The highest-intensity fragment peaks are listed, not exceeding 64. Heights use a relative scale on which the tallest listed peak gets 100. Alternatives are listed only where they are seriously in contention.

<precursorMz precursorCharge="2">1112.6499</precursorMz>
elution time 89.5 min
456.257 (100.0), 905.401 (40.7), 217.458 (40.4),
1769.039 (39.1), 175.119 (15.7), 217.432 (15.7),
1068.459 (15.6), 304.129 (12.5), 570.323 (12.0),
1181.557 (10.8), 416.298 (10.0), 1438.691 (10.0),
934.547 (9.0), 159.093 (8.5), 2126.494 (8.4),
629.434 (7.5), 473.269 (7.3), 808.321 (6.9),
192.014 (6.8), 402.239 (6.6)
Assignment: ARLDPAALAAQLVPAPAPAAALR
Probability: 0.60
Neutral mass: 2223.285 Da
What each peak is: 175.12 y1; 934.55 y10; 1769.04 y19; 456.26 b4

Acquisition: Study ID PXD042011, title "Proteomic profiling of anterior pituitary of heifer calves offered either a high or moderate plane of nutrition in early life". Sampled organism(s): Bos taurus. Conditions of this sample: material: anterior pituitary; time: 21 weeks of age. The sample was digested using trypsin. MS instrument: Q Exactive HF | fragmentation: HCD.